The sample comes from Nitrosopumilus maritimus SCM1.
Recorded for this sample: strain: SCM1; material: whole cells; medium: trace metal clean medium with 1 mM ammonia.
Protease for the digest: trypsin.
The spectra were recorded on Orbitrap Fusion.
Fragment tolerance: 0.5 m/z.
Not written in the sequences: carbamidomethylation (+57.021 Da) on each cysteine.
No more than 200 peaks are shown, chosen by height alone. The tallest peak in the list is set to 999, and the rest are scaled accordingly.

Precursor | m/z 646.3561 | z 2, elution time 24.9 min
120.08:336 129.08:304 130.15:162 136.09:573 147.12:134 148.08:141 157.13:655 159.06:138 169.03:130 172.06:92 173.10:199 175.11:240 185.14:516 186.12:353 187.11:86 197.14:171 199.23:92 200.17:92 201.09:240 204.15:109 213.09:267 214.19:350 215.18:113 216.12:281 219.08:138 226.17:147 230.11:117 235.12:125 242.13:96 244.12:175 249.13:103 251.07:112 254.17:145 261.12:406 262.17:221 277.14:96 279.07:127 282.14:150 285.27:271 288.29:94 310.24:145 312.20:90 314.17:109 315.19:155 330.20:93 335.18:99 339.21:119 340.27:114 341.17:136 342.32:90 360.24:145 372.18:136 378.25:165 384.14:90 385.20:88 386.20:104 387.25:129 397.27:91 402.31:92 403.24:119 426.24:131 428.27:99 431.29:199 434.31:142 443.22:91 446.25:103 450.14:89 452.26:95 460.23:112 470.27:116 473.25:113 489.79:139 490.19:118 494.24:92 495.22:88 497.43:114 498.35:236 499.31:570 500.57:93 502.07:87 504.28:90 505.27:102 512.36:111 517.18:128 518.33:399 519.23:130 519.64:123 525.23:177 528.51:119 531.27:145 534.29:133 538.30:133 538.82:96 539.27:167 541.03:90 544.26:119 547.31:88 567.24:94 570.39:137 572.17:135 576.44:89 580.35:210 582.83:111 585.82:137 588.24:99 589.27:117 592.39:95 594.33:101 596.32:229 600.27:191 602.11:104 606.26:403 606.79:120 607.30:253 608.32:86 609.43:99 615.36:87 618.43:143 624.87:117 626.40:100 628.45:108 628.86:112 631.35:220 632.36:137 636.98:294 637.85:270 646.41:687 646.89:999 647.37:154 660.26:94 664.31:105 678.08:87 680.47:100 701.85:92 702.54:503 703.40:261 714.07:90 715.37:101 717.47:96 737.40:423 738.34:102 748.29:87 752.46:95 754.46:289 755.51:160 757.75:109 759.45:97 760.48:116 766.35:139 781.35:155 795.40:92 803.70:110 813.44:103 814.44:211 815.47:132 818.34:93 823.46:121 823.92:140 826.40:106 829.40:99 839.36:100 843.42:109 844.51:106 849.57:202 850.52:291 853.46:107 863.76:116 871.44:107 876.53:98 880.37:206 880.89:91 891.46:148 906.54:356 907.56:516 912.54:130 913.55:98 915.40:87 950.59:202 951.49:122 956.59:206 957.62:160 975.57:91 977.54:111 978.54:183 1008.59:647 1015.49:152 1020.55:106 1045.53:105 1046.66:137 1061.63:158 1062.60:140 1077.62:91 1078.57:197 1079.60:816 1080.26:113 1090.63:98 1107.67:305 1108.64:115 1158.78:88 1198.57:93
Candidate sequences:
#1 ALSNGFAISAVGGK (prob. 99%)
Calculated monoisotopic mass: 1290.6932 Da
Precursor error: +3.4 ppm
Share of listed intensity explained: 18%
Cleavages seen: 12 of 13
Protein match: Glutamate-1-semialdehyde 2,1-aminomutase (hemL, A9A1A0)
Species: Nitrosopumilus maritimus
Measured neutral mass: 1290.698 Da
Order not fixed by the main ion series: A1-L2
Marked peaks:
147.12 → y1+
204.15 → y2+
261.12 → y3+
360.24 → y4+
431.29 → y5+
518.33 → y6+
631.35 → y7+
702.54 → y8+
849.57 → y9+
906.54 → y10+
1020.55 → y11+
1107.67 → y12+
185.14 → b2+
386.20 → b4+
443.22 → b5+
129.08 → y1-H2O+
254.17 → b3-H2O+
426.24 → b5-NH3+
157.13 → a2+
244.12 → a3+ or y3-NH3+
120.08 → imm F
519.23 → y6+ M+1
703.40 → y8+ M+1
1108.64 → y12+ M+1